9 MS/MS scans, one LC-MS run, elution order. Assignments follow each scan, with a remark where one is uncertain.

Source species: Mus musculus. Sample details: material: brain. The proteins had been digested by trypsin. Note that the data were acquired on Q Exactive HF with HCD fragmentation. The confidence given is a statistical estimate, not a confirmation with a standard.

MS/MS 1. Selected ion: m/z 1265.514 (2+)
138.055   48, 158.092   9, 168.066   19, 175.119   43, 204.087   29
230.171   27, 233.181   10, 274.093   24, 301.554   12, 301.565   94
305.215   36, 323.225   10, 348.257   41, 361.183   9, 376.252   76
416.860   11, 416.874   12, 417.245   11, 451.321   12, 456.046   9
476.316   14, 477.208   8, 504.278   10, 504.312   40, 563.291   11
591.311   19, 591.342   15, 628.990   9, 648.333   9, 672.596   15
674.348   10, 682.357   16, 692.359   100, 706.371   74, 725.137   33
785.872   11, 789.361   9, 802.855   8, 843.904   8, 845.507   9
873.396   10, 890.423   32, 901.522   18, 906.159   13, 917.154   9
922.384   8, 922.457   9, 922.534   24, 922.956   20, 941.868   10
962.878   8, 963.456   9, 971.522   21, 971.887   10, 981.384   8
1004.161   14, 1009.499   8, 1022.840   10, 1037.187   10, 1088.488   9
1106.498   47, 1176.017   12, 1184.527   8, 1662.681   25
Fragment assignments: 692.359 is y6 | 376.252 is b1 | 706.371 is b4 | 1106.498 is y10-CH4SO | 175.119 is y1 | 348.257 is a1 | 504.312 is b2 | 305.215 is tag ion | 890.423 is y8-CH4SO | 591.311 is y5 | 591.342 is b3 | 476.316 is a2 | 417.245 is y3 | 674.348 is y6-H2O | 504.278 is y4 | 158.092 is y1-NH3
Putative IDs:
#1 [TMTpro]-AQSN[Deamidated]GS[Phospho]GNGSDSEM[Oxidation]DTSSLER	fairly high
Elemental formula: C87[13C]7H154N27[15N]2O48PS | Monoisotopic mass: 2529.0135 Da | Organism: Mus musculus

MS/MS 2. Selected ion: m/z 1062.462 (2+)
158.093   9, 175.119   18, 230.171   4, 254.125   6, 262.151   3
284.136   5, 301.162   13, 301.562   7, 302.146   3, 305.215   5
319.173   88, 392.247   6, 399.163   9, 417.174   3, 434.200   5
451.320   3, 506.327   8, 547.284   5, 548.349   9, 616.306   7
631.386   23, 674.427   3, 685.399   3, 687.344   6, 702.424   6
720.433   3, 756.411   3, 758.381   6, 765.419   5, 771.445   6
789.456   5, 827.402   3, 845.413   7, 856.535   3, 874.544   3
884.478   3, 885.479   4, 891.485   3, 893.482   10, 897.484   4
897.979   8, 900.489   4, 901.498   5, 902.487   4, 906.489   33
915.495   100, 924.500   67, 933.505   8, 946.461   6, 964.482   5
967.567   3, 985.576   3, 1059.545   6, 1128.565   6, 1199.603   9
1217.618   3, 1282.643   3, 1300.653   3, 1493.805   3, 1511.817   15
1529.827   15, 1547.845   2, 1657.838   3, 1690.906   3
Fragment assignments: 319.173 is y3 | 631.386 is b3-H3PO4 | 175.119 is y1 | 301.162 is y3-H2O | 158.093 is y1-NH3 | 548.349 is b2 | 845.413 is y9-H3PO4 | 616.306 is y6-H3PO4 | 758.381 is y8-H3PO4 | 687.344 is y7-H3PO4 | 946.461 is y10-H3PO4 | 1059.545 is y11-H3PO4 | 392.247 is b1 | 702.424 is b4-H3PO4 | 547.284 is y5 | 434.200 is y4 | 305.215 is tag ion | 302.146 is y3-NH3 | 262.151 is y2 | 417.174 is y4-NH3
Putative IDs:
#1 [TMTpro]-SRT[Phospho]AS[Phospho]LTSAAS[Phospho]IDGSR	fairly high
#2 [TMTpro]-SRTAS[Phospho]LT[Phospho]SAAS[Phospho]IDGSR	very low
Elemental formula: C70[13C]7H138N23[15N]2O38P3 | Monoisotopic mass: 2122.9023 Da | Organism: Mus musculus

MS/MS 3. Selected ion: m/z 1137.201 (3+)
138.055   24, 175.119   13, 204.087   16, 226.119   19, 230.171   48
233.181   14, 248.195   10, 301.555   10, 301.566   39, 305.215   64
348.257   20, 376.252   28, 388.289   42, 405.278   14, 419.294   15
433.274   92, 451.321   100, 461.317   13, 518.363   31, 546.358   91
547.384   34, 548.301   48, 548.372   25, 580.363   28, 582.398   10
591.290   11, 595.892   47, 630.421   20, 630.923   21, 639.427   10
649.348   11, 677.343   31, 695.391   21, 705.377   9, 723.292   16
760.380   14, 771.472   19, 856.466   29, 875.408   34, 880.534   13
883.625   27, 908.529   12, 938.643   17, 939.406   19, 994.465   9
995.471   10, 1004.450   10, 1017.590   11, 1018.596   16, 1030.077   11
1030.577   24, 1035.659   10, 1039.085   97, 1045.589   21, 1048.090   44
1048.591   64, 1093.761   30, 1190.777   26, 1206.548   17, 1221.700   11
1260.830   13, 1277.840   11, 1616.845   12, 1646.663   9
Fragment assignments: 451.321 is y1 | 433.274 is b2 | 546.358 is b3 | 305.215 is tag ion | 518.363 is a3 | 376.252 is b1 | 580.363 is y2 | 1045.589 is b7 | 695.391 is y3 | 348.257 is a1 | 771.472 is b5 | 1206.548 is y8-H3PO4 | 1018.596 is a7 iso1 | 405.278 is a2 | 880.534 is a6 | 908.529 is b6 | 1017.590 is a7 | 995.471 is y6-H3PO4 iso1 | 994.465 is y6-H3PO4
Putative IDs:
#1 [TMTpro]-AGIPQHHPPM[Oxidation]AQNLQYPDDS[Phospho]DDEK[TMTpro] isolated at M+2	low
#2 [TMTpro]-AGIPQHHPPM[Oxidation]AQN[Deamidated]LQYPDDS[Phospho]DDEK[TMTpro] isolated at M+1	very low
#3 [TMTpro]-AGIPQHHPPM[Oxidation]AQNLQ[Deamidated]YPDDS[Phospho]DDEK[TMTpro] isolated at M+1	very low
#4 [TMTpro]-AGIPQHHPPM[Oxidation]AQ[Deamidated]NLQYPDDS[Phospho]DDEK[TMTpro] isolated at M+1	very low
Organism: Mus musculus

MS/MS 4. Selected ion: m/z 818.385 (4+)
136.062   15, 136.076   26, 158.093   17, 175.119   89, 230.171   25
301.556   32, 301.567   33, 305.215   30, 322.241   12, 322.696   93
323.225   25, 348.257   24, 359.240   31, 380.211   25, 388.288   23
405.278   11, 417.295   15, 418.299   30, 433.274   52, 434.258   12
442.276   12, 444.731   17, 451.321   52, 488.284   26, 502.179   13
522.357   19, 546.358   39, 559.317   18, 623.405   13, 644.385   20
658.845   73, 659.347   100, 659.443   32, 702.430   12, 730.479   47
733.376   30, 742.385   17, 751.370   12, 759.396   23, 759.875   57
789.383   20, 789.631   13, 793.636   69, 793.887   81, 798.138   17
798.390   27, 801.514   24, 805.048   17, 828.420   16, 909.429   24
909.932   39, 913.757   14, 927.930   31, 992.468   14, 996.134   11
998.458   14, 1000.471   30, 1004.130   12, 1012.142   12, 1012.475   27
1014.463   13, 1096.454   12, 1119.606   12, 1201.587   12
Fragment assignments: 659.347 is y11(2+) iso1 | 322.696 is y5(2+) | 175.119 is y1 | 658.845 is y11(2+) | 759.875 is y13(2+) | 433.274 is b1 | 909.932 is y16(2+) iso1 | 359.240 is y3 | 927.930 is b15-H3PO4(2+) | 1000.471 is y8-NH3 | 305.215 is tag ion | 136.076 is immonium Y | 488.284 is y4 | 380.211 is y6(2+) | 909.429 is y16(2+) | 644.385 is y5 | 559.317 is b3-H3PO4 | 444.731 is y7(2+) | 158.093 is y1-NH3 | 742.385 is y6-NH3 | 502.179 is internal-PSDSD | 405.278 is a1
Putative IDs:
#1 [TMTpro]-QGS[Phospho]AESYTSRPSDSDVSLEEDREALR isolated at M+2	fairly high
Elemental formula: C124[13C]7H212N37[15N]2O56P | Monoisotopic mass: 3267.4853 Da | Organism: Mus musculus

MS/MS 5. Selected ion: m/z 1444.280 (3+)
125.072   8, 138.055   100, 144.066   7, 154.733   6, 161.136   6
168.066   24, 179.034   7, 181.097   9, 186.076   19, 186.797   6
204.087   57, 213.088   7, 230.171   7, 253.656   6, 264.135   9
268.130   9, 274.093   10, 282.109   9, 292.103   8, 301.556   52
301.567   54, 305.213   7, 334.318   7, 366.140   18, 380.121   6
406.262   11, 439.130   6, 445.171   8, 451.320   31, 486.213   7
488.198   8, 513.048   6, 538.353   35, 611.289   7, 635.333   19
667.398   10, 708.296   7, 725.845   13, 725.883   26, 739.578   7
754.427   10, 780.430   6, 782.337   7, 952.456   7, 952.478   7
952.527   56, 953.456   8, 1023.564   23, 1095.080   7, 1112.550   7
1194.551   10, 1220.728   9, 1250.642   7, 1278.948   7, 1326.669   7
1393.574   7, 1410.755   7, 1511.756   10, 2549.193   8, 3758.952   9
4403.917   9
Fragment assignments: 952.527 is y6 | 538.353 is y2 | 451.320 is y1 | 1023.564 is y7 | 635.333 is b3 | 406.262 is b1 | 1194.551 is b8 | 754.427 is y4 | 667.398 is y3 | 953.456 is b6 iso1 | 488.198 is internal-PSSTD | 1326.669 is y10 | 952.456 is b6 | 305.213 is tag ion | 380.121 is internal-PTT[Phospho]
Putative IDs:
#1 [TMTpro]-TNDSTEQNVSDGT[Phospho]PM[Oxidation]PDSYPTT[Phospho]PSSTDAPTSESK[TMTpro] isolated at M+2	very low
#2 [TMTpro]-TNDSTEQNVS[Phospho]DGTPM[Oxidation]PDSYPTT[Phospho]PSSTDAPTSESK[TMTpro] isolated at M+2	very low
#3 [TMTpro]-TNDSTEQNVS[Phospho]DGT[Phospho]PM[Oxidation]PDSYPTTPSSTDAPTSESK[TMTpro] isolated at M+2	very low
#4 [TMTpro]-TNDSTEQNVSDGT[Phospho]PM[Oxidation]PDS[Phospho]YPTTPSSTDAPTSESK[TMTpro] isolated at M+2	very low

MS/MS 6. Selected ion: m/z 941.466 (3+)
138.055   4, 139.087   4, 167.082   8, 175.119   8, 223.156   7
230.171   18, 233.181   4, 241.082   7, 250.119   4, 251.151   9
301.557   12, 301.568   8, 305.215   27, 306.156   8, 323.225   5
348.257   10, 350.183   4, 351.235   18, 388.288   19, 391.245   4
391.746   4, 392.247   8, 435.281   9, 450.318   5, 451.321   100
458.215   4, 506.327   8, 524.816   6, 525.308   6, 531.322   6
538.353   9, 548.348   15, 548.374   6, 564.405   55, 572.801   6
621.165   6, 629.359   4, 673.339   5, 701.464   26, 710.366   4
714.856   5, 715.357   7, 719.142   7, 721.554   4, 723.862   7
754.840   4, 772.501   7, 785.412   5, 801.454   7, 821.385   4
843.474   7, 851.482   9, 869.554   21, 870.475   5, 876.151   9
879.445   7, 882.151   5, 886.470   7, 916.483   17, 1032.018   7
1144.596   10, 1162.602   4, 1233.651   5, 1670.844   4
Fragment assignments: 451.321 is y1 | 564.405 is y2 | 305.215 is tag ion | 701.464 is y3 | 869.554 is y5 | 351.235 is y3(2+) | 916.483 is b6-H2O | 548.348 is b2 | 1144.596 is b8-H2O | 435.281 is y5(2+) | 251.151 is internal-HL | 306.156 is internal-PAH | 392.247 is b1 | 801.454 is b5-H2O | 223.156 is internal-HL-CO | 772.501 is y4 | 572.801 is b8-H2O(2+) | 531.322 is b2-NH3 | 673.339 is b10-H3PO4(2+) | 1162.602 is b8 | 821.385 is y11-H2O(2+)
Putative IDs:
#1 [TMTpro]-SRPSSDLN[Deamidated]NS[Phospho]T[Phospho]LQSPAHLK[TMTpro] isolated at M+1	medium

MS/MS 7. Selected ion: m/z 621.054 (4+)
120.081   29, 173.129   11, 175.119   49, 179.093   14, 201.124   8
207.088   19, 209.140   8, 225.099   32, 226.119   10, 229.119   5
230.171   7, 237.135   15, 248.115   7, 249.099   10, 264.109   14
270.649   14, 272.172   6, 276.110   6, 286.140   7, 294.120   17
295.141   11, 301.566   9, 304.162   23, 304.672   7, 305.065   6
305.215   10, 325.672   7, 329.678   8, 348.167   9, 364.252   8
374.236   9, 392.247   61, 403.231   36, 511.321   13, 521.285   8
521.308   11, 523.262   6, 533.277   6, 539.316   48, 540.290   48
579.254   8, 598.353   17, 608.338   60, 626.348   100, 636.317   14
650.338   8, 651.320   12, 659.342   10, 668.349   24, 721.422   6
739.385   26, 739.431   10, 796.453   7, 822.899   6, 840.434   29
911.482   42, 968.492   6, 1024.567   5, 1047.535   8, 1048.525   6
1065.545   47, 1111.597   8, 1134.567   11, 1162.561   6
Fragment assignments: 626.348 is b3 | 392.247 is b1 | 608.338 is b3-H2O | 175.119 is y1 | 540.290 is y4 | 539.316 is b2 | 1065.545 is y9 | 911.482 is b6 | 403.231 is y3 | 225.099 is internal-SH | 840.434 is y7 | 120.081 is immonium F | 739.385 is y6 | 668.349 is y5 | 304.162 is y2 | 207.088 is internal-SH-H2O | 598.353 is a3 | 237.135 is internal-HV | 270.649 is y4(2+) | 636.317 is y11-H3PO4(2+) | 511.321 is a2 | 651.320 is y5-NH3 | 173.129 is internal-SL-CO | 521.308 is b2-H2O | 1134.567 is y10-H3PO4 | 739.431 is b4 | 305.215 is tag ion | 659.342 is b10-H3PO4(2+) | 226.119 is internal-PQ | 1047.535 is y9-H2O | 1111.597 is b8 | 650.338 is y5-H2O | 209.140 is internal-HV-CO | 201.124 is internal-SL | 364.252 is a1 | 286.140 is internal-LGD | 325.672 is y5-H2O(2+) | 796.453 is b5 | 305.065 is internal-HS[Phospho] | 533.277 is y9(2+) | 1048.525 is y9-NH3 | 968.492 is y8 | 721.422 is b4-H2O | 523.262 is y4-NH3 | 1024.567 is b7 | 229.119 is internal-DL
Putative IDs:
#1 [TMTpro]-SFSLGDLSHS[Phospho]PQTAQHVER isolated at M+1	high
Elemental formula: C97[13C]7H164N29[15N]2O37P | Monoisotopic mass: 2479.1818 Da | Organism: Mus musculus

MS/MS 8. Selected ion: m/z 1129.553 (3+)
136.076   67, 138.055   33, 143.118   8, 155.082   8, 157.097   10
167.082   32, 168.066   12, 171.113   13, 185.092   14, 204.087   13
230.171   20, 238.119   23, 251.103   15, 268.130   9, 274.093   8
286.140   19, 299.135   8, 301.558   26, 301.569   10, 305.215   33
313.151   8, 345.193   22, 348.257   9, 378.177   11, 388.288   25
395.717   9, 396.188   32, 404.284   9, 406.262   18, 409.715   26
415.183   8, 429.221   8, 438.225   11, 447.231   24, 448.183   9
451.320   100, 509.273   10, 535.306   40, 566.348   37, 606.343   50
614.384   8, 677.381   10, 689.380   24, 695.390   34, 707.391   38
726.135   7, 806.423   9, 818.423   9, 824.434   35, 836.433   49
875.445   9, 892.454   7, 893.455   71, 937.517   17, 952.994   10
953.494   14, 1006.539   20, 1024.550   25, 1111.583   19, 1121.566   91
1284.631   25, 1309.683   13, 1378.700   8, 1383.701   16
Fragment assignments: 451.320 is y1 | 1121.566 is b8 | 893.455 is b6 | 136.076 is immonium Y | 606.343 is b3 | 836.433 is b5 | 535.306 is b2 | 707.391 is b4 | 566.348 is y2 | 824.434 is y4 | 695.390 is y3 | 305.215 is tag ion | 167.082 is internal-PS-H2O | 1024.550 is y6 | 689.380 is b4-H2O | 1006.539 is b7 | 1111.583 is y7 | 286.140 is internal-GLD | 406.262 is b1 | 937.517 is y5 | 185.092 is internal-PS | 953.494 is y16-NH3(2+) | 1309.683 is y9 | 171.113 is internal-GL | 677.381 is y3-H2O | 952.994 is y16-H2O(2+) | 157.097 is internal-PS-CO | 806.423 is y4-H2O | 875.445 is b6-H2O | 818.423 is b5-H2O | 313.151 is internal-PSAG | 143.118 is internal-GL-CO | 1378.700 is y10-H2O | 415.183 is internal-Q[Deamidated]GLD
Putative IDs:
#1 [TMTpro]-TEATQ[Deamidated]GLDY[Phospho]VPSAGTISPTSSLEEDK[TMTpro] isolated at M+1	fairly high
Elemental formula: C130[13C]14H232N29[15N]4O57P | Monoisotopic mass: 3384.6359 Da | Organism: Mus musculus

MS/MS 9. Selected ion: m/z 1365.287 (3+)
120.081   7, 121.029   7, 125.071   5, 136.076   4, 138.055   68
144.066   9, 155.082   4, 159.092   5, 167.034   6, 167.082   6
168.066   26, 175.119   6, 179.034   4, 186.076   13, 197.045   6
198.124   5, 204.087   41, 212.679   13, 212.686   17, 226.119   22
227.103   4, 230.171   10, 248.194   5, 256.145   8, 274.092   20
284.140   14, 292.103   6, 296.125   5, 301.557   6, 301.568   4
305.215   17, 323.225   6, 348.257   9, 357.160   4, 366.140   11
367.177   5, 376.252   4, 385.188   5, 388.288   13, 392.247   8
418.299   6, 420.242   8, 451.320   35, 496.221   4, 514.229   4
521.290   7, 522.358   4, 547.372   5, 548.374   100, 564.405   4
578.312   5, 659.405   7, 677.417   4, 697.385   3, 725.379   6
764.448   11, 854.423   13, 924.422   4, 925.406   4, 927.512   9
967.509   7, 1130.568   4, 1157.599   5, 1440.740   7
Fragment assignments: 548.374 is y2 | 451.320 is y1 | 305.215 is tag ion | 854.423 is b5 | 764.448 is y4 | 927.512 is y5 | 392.247 is b1 | 967.509 is b6 | 659.405 is y3-H2O | 1440.740 is y9 | 120.081 is immonium F | 521.290 is b2 | 725.379 is b4 | 1157.599 is y7 | 367.177 is internal-PWT-H2O | 578.312 is b3 | 159.092 is immonium W | 385.188 is internal-PWT | 1130.568 is b7 | 136.076 is immonium Y | 514.229 is internal-PWTE | 677.417 is y3 | 357.160 is internal-PQM | 697.385 is a4
Putative IDs:
#1 [TMTpro]-SEGFELYNNS[Phospho]AQN[Deamidated]GSPESPQMPWTEYSEPK[TMTpro] isolated at M+1	low
#2 [TMTpro]-SEGFELYNNSAQNGS[Phospho]PESPQMPWTEYSEPK[TMTpro] isolated at M+2	very low
#3 [TMTpro]-SEGFELYNNSAQNGSPES[Phospho]PQMPWTEYSEPK[TMTpro] isolated at M+2	very low
#4 [TMTpro]-SEGFELYNN[Deamidated]S[Phospho]AQNGSPESPQMPWTEYSEPK[TMTpro] isolated at M+1	very low